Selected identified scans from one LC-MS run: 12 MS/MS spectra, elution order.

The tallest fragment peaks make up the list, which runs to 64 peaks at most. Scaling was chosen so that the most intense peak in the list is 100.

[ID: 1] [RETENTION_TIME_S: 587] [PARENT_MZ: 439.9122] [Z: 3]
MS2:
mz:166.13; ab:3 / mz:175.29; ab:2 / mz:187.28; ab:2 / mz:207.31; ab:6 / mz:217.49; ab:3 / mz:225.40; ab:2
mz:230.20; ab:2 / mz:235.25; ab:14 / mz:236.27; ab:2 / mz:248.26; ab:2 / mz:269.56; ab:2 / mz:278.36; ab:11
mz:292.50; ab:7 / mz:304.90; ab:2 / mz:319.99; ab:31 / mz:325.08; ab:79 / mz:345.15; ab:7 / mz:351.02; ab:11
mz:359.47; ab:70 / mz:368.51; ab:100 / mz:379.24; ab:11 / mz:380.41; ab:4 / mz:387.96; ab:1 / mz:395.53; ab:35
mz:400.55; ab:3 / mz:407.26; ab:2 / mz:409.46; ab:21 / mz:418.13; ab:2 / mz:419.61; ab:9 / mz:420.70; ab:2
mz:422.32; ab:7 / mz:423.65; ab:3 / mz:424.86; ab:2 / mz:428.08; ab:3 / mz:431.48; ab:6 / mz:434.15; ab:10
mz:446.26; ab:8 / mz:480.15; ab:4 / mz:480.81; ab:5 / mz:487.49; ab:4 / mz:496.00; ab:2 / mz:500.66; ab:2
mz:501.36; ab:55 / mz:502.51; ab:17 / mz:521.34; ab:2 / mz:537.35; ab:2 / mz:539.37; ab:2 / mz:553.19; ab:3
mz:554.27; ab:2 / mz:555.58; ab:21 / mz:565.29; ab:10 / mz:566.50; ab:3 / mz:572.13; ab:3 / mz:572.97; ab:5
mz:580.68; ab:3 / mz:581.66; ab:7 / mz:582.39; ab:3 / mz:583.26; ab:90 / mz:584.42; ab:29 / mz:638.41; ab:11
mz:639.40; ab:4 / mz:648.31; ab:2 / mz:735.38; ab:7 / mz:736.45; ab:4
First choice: [TMT6plex]-ESHPHGVK[Acetyl]R
Match probability: 99%
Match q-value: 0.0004 | Taxon: Homo sapiens
Explained peaks: 345.15 y2; 501.36 y4; 638.41 y5; 319.99 y5^2; 735.38 y6; 368.51 y6^2; 446.26 b2; 583.26 b3; 409.46 b5^2; 487.49 b7^2; 565.29 b3-18; 359.47 b1 or y6-18^2; 434.15 prec-18^3; 502.51 y4+i; 584.42 b3+i; 639.40 y5+i; 736.45 y6+i

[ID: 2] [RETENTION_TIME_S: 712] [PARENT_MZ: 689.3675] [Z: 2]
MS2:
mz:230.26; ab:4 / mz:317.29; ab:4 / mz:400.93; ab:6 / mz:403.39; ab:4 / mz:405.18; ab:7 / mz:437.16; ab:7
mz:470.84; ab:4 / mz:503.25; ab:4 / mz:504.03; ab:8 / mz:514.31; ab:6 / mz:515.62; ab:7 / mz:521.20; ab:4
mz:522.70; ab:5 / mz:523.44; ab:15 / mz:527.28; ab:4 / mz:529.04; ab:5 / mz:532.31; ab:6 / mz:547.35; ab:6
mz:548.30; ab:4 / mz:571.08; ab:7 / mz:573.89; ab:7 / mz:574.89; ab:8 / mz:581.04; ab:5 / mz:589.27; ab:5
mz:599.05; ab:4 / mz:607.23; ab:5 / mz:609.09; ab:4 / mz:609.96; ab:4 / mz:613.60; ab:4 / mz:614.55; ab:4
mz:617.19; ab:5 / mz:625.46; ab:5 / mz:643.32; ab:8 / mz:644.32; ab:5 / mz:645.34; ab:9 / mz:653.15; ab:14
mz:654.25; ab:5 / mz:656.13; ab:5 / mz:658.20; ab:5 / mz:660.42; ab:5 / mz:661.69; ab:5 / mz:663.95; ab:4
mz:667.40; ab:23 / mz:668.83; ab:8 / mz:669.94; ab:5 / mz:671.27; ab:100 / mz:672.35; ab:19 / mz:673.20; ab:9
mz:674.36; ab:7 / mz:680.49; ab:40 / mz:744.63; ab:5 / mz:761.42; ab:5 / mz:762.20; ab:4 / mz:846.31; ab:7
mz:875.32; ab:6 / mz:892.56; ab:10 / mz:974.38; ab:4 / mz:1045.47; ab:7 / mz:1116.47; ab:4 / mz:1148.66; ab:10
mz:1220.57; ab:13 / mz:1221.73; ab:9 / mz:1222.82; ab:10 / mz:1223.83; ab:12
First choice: [TMT6plex]-SSQTQNK[Acetyl]ASR
Match probability: 99%
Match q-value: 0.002
Explained peaks: 503.25 y4; 617.19 y5; 846.31 y7; 974.38 y8; 317.29 b1; 532.31 b3; 761.42 b5; 875.32 b6; 1045.47 b7; 523.44 b7^2; 1116.47 b8; 514.31 b3-18; 680.49 prec-18^2

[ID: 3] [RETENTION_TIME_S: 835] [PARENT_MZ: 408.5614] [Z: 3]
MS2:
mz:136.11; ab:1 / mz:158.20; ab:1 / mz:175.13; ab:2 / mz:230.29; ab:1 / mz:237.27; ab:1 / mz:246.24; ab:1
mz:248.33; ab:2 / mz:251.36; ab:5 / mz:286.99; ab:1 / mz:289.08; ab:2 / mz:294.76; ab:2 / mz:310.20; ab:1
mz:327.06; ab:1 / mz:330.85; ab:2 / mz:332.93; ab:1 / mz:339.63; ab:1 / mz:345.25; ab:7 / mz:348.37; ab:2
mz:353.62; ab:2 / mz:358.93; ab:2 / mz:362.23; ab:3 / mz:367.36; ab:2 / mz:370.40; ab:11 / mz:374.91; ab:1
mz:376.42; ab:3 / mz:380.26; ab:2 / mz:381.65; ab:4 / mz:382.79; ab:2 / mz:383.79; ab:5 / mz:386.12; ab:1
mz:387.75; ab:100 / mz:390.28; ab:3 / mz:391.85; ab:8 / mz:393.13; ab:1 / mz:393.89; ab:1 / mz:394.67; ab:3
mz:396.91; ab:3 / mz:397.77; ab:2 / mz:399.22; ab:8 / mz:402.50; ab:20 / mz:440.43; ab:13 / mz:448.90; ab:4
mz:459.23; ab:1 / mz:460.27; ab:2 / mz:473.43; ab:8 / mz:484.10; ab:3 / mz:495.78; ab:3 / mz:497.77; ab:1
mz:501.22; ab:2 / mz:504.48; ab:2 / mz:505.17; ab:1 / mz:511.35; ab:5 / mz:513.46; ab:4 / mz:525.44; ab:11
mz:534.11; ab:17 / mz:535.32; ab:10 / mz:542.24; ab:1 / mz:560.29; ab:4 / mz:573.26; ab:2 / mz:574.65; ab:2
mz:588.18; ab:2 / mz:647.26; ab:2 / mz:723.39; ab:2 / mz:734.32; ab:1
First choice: [TMT6plex]-DRYSAGK[Acetyl]R
Match probability: 99%
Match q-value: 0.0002 | Taxon: Homo sapiens
Explained peaks: 175.13 y1; 560.29 y5; 723.39 y6; 362.23 y6^2; 376.42 b4^2; 525.44 b7^2; 440.43 y7^2 or b6^2

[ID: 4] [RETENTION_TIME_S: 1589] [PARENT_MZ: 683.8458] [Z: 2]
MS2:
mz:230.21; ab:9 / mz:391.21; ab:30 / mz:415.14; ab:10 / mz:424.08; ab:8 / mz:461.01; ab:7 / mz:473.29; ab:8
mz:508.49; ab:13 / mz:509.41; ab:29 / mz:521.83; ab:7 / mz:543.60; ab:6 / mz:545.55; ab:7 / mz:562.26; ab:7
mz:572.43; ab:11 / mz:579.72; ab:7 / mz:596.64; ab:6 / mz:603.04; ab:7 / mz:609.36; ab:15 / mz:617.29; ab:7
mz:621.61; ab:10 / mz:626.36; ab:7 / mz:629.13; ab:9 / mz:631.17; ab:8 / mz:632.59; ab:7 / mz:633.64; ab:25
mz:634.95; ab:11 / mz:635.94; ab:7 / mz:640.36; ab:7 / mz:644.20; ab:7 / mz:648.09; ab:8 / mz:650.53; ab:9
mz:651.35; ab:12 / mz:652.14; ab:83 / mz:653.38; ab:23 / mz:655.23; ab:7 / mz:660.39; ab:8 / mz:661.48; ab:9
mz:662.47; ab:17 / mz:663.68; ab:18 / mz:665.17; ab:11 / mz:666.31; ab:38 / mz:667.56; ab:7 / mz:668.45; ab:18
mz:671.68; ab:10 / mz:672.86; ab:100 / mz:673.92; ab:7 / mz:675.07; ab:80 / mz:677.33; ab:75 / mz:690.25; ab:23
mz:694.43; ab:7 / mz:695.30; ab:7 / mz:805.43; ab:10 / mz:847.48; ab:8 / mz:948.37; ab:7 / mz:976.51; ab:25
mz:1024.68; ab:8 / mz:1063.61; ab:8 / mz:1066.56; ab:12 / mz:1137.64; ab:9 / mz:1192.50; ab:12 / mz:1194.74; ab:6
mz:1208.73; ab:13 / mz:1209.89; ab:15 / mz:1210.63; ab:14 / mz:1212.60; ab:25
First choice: [TMT6plex]-ANFDK[Acetyl]ESER
Match probability: 99%
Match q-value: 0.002 | Taxon: Homo sapiens
Explained peaks: 391.21 y3; 690.25 y5; 805.43 y6; 1066.56 y8; 415.14 b2; 562.26 b3; 677.33 b4; 847.48 b5; 976.51 b6; 1063.61 b7; 1192.50 b8; 660.39 b4-17; 675.07 prec-18^2

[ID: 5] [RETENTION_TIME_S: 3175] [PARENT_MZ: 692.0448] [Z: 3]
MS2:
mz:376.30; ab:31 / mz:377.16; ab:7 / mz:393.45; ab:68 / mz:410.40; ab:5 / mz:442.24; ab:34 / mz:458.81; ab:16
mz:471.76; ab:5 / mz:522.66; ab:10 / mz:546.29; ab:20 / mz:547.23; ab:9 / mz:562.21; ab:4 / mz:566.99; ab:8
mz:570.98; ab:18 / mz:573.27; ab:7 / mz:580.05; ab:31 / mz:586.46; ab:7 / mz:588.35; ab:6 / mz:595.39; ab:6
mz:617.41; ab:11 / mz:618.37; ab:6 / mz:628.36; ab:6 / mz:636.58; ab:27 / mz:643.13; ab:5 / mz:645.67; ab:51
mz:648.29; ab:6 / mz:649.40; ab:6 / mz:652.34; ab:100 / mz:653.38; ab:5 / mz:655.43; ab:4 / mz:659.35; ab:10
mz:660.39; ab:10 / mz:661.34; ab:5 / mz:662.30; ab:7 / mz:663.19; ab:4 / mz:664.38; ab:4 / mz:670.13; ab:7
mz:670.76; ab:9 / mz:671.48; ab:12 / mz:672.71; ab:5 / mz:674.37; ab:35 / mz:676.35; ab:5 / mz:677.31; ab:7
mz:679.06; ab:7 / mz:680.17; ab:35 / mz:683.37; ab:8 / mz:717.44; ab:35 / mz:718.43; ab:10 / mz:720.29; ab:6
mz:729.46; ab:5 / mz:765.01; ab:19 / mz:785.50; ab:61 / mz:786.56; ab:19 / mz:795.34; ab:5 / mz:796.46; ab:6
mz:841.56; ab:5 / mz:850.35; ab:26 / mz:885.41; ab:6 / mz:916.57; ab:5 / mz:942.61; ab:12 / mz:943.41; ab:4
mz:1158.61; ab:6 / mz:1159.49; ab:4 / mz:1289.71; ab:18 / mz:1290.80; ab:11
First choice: [TMT6plex]-EVSTAPAGTDMPAAK[Acetyl]K[TMT6plex]
Match probability: 99%
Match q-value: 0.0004 | Taxon: Homo sapiens
Explained peaks: 376.30 y1; 546.29 y2; 617.41 y3; 785.50 y5; 393.45 y5^2; 916.57 y6; 458.81 y6^2; 566.99 y8^2; 595.39 y9^2; 717.44 b5; 885.41 b7; 942.61 b8; 471.76 b8^2; 522.66 b9^2; 1158.61 b10; 580.05 b10^2; 1289.71 b11; 645.67 b11^2; 729.46 b13^2; 765.01 b14^2; 671.48 y4-17; 628.36 b4-18; 796.46 b6-18; 570.98 b10-18^2; 636.58 b11-18^2; 377.16 y1+i; 547.23 y2+i; 718.43 b5+i; 786.56 y5+i; 943.41 b8+i; 1159.49 b10+i; 1290.80 b11+i

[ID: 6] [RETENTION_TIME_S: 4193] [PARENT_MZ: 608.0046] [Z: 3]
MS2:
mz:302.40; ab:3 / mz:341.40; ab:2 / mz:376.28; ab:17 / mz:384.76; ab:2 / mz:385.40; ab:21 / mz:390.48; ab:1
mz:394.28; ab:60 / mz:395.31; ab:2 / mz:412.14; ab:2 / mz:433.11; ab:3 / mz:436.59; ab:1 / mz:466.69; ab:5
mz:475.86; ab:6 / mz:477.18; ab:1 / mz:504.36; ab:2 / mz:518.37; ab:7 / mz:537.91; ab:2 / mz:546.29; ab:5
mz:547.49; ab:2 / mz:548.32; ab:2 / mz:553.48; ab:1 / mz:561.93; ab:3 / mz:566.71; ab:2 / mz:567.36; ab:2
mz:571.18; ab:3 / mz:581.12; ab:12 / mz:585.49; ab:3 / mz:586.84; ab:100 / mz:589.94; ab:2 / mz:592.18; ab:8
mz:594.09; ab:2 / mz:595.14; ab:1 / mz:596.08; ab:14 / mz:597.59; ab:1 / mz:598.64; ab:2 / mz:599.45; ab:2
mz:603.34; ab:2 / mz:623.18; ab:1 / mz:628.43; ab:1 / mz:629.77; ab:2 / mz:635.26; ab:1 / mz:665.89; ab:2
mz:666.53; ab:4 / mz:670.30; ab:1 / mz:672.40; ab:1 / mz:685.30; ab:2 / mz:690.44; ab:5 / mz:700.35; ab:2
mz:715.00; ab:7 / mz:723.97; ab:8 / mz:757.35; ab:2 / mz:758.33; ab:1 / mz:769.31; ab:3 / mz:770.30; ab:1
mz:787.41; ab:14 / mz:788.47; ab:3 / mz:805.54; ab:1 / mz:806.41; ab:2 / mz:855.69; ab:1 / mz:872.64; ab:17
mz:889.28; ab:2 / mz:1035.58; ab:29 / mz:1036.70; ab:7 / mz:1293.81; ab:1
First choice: [TMT6plex]-LDLGEDYPSGK[Acetyl]K[TMT6plex]
Match probability: 99%
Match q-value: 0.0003 | Taxon: Homo sapiens
Explained peaks: 376.28 y1; 546.29 y2; 603.34 y3; 302.40 y3^2; 690.44 y4; 787.41 y5; 394.28 y5^2; 475.86 y6^2; 571.18 b3; 757.35 b5; 872.64 b6; 1035.58 b7; 518.37 b7^2; 723.97 b11^2; 585.49 y3-18; 385.40 y5-18^2; 629.77 b10-18^2; 715.00 b11-18^2; 758.33 b5+i; 788.47 y5+i; 1036.70 b7+i

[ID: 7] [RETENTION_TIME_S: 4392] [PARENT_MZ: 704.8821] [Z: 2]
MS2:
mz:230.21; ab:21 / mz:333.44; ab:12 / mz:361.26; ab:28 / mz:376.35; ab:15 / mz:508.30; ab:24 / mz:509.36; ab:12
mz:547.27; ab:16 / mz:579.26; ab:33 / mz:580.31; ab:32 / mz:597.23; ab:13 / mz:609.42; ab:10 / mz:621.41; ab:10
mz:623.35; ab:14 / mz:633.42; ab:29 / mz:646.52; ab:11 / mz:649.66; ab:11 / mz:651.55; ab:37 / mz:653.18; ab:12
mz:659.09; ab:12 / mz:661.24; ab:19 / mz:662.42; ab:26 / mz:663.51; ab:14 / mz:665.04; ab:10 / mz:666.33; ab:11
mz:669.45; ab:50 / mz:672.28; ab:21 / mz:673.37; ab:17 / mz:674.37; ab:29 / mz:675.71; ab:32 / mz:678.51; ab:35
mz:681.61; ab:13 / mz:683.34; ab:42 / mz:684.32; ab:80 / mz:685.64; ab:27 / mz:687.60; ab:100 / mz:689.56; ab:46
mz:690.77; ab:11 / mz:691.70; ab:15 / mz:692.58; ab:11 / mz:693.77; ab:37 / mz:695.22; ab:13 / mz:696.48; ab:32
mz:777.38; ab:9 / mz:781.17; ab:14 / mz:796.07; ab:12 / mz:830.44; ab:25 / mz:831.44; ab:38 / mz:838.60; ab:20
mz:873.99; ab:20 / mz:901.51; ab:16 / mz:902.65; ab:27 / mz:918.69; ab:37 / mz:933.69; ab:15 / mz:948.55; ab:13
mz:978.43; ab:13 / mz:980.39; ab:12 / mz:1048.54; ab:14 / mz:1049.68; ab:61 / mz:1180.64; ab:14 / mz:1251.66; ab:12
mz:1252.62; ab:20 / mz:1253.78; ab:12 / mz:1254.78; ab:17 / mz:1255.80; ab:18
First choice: [TMT6plex]-MFAPTK[Acetyl]TWR
Match probability: 90%
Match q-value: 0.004 | Taxon: Homo sapiens
Explained peaks: 830.44 y6; 901.51 y7; 1048.54 y8; 508.30 b2; 579.26 b3; 777.38 b5; 361.26 y2 or b1

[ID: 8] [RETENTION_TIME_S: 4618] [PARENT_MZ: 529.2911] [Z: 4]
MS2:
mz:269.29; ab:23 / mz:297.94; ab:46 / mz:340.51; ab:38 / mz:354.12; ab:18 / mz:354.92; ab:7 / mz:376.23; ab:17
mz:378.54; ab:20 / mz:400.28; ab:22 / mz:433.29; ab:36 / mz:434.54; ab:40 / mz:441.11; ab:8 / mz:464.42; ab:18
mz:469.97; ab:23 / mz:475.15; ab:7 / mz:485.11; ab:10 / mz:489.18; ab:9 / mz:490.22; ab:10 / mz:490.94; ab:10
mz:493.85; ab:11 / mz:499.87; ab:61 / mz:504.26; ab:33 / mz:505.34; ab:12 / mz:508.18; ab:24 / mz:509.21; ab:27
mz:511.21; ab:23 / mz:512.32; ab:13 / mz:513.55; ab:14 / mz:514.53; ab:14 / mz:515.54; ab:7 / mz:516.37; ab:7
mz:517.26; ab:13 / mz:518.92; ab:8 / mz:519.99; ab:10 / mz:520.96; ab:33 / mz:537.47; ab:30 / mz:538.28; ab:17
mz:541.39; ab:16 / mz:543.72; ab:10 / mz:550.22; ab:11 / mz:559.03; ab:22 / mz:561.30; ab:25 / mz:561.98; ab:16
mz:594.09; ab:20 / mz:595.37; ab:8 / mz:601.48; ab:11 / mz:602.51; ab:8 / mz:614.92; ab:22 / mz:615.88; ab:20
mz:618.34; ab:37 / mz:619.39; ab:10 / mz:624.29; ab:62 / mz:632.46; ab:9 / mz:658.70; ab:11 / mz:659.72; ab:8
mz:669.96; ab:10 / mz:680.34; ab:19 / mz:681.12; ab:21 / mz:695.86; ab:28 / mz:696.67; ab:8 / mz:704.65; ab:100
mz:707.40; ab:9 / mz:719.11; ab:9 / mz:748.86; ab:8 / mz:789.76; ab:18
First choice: [TMT6plex]-GLHGIC[Carbamidomethyl]MTFLHNAGK[TMT6plex]
Match probability: 99%
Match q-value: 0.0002 | Taxon: Homo sapiens
Explained peaks: 376.23 y1; 433.29 y2; 504.26 y3; 618.34 y4; 559.03 y8^2; 704.65 y10^2; 400.28 b2; 269.29 b3^2; 297.94 b4^2; 707.40 b5; 499.87 b7^2; 680.34 b10^2; 748.86 b11^2; 624.29 y9^2 or b9^2; 505.34 y3+i; 619.39 y4+i

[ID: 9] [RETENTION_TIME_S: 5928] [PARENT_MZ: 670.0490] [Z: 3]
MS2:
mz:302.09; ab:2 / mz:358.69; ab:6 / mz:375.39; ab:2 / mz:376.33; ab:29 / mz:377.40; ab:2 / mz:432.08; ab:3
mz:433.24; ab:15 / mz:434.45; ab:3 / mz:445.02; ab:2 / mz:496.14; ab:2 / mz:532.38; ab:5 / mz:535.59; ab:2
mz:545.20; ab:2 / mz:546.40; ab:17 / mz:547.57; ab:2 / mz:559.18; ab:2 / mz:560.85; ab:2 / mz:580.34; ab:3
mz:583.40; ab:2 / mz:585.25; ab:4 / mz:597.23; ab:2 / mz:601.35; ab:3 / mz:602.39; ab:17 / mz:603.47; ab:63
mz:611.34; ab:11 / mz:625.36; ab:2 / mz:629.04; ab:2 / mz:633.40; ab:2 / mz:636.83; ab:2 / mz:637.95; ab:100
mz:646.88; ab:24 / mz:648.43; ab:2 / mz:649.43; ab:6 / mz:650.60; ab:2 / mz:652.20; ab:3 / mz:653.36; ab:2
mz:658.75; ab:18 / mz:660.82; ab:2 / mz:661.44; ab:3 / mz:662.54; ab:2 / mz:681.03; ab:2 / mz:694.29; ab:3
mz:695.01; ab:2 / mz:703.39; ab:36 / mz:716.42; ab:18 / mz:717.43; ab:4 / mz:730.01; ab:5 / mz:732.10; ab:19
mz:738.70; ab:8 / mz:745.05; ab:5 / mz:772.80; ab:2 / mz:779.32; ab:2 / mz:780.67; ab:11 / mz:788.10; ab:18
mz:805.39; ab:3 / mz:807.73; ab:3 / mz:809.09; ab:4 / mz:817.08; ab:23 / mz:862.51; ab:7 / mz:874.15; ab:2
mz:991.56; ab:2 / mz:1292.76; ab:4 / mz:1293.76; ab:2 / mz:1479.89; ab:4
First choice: [TMT6plex]-TDIFGVEETAIGK[Acetyl]K[TMT6plex]
Match probability: 99%
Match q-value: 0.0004 | Taxon: Homo sapiens
Explained peaks: 376.33 y1; 546.40 y2; 603.47 y3; 716.42 y4; 652.20 y10^2; 862.51 b6; 991.56 b7; 560.85 b8^2; 611.34 b9^2; 1292.76 b10; 646.88 b10^2; 703.39 b11^2; 732.10 b12^2; 817.08 b13^2; 602.39 b9-18^2; 637.95 b10-18^2; 377.40 y1+i; 547.57 y2+i; 717.43 y4+i; 1293.76 b10+i

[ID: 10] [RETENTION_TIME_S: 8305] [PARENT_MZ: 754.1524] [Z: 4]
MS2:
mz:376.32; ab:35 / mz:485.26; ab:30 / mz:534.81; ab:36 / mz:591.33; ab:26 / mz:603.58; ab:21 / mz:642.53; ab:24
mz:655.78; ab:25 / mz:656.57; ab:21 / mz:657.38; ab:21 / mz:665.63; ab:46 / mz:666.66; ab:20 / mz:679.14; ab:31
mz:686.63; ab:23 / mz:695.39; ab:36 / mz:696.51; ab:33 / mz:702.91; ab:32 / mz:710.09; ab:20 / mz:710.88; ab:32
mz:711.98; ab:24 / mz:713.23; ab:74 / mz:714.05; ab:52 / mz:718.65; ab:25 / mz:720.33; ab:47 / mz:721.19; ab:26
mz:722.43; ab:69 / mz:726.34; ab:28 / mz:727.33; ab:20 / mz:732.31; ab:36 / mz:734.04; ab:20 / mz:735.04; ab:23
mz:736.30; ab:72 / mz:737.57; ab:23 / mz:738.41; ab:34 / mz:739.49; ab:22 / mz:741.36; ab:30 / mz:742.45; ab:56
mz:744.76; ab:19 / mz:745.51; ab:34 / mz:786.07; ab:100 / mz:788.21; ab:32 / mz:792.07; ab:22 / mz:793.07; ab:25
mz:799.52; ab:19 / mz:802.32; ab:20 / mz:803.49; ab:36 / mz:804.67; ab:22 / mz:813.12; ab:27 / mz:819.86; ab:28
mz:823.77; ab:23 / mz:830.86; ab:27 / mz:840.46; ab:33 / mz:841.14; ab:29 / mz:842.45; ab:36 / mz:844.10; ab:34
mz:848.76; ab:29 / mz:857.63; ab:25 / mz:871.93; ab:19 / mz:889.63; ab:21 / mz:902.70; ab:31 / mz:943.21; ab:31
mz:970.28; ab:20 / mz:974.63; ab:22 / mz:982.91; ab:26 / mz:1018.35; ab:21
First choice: [TMT6plex]-VLVTVEEDDTIMEELVDNHGK[Acetyl]K[TMT6plex]
Match probability: 99%
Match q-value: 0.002 | Taxon: Homo sapiens
Explained peaks: 376.32 y1; 603.58 y3; 786.07 y11^2; 842.45 y12^2; 642.53 b4; 741.36 b5; 788.21 b12^2; 722.43 b11^2 or y4-18

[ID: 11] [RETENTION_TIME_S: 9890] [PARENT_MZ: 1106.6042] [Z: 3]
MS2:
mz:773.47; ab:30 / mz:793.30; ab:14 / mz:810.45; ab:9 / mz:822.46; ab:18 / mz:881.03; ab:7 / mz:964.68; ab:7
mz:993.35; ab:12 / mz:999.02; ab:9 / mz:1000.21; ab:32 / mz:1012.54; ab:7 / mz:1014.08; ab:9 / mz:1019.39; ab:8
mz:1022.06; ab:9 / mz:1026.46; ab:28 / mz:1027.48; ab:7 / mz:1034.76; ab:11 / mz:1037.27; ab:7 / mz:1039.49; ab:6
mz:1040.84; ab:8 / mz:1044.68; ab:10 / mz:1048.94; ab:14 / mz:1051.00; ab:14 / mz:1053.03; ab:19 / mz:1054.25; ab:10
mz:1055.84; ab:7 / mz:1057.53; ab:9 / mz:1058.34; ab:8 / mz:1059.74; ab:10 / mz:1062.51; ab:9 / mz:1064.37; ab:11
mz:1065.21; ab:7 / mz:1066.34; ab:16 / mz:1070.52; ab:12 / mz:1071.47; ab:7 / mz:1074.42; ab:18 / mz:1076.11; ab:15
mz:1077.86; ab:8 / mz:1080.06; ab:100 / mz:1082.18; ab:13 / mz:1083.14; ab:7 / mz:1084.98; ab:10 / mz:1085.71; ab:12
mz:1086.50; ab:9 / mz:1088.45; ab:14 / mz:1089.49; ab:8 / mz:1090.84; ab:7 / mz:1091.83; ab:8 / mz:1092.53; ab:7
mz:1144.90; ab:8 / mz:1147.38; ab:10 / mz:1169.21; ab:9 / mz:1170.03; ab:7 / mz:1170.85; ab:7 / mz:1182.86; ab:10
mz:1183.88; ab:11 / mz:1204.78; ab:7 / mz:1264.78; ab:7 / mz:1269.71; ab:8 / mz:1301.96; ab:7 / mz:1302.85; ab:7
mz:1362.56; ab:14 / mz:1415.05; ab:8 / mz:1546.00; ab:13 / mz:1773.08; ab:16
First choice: [TMT6plex]-LLQLLTTK[Acetyl]SDQMEPSPLASSLSDTNK[TMT6plex]
Match probability: 90%
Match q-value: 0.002 | Taxon: Homo sapiens
Explained peaks: 793.30 y5; 993.35 y7; 1264.78 y10; 1546.00 y13; 773.47 y13^2; 810.45 b5; 1012.54 b7; 1182.86 b8; 1269.71 b9; 822.46 b12^2; 1773.08 b13; 1415.05 b24^2; 1062.51 y8-18; 1059.74 y18-18^2

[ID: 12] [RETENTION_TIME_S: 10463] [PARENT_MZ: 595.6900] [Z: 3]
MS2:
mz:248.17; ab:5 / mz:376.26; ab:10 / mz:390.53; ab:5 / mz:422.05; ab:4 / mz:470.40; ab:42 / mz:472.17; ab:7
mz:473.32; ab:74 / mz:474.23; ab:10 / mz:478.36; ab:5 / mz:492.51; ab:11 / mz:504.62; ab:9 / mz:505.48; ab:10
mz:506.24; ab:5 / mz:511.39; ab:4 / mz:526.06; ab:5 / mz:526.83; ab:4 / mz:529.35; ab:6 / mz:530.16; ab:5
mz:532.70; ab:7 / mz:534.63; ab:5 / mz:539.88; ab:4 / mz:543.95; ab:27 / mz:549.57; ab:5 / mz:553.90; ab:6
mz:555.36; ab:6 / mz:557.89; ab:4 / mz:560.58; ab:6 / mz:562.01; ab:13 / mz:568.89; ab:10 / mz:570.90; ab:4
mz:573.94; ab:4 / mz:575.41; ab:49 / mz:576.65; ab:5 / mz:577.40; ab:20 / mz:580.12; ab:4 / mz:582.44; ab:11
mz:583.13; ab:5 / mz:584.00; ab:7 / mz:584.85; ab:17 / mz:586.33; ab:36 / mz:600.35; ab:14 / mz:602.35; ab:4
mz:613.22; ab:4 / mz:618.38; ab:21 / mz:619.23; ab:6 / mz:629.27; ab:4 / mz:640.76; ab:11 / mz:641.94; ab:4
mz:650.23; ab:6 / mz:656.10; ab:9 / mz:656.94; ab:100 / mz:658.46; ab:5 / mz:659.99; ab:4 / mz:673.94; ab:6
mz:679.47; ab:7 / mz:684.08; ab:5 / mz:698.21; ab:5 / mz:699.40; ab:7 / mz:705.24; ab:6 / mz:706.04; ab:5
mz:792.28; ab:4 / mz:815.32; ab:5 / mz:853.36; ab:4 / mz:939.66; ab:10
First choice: [TMT6plex]-FMNAVFFLLPK[TMT6plex]
Match probability: 99%
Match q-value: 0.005 | Taxon: Homo sapiens
Explained peaks: 376.26 y1; 473.32 y2; 586.33 y3; 699.40 y4; 582.44 y8^2; 792.28 b5; 939.66 b6; 470.40 b6^2; 543.95 b7^2; 600.35 b8^2; 656.94 b9^2; 474.23 y2+i

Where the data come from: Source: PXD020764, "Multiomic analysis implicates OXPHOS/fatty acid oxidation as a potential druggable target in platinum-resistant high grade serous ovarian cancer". Sample from Homo sapiens. Paired high grade serous ovarian cancer cell lines taken from three patients before and after acquiring platinum resistance were treated with carboplatin (8 and 24 hours) or vehicle, in biological triplicate, and profiled by multiomics to find pathways linked to resistance. These runs are the acetylome of the cell lines, multiplexed as six TMT-10plex groups, each with a pooled bridge channel. Conditions of this sample: material: cells; health: high grade serous ovarian cancer; extract: acetyl-lysine peptide enrichment (acetylome); multiplexed conditions: cell line pairs (platinum-sensitive and resistant), carboplatin 8 h, 24 h or vehicle, plus bridge channel. Digestion protease: trypsin. How were the spectra acquired? On Orbitrap Fusion, using CID. Low-resolution MS/MS; allow 0.5 m/z on fragment masses.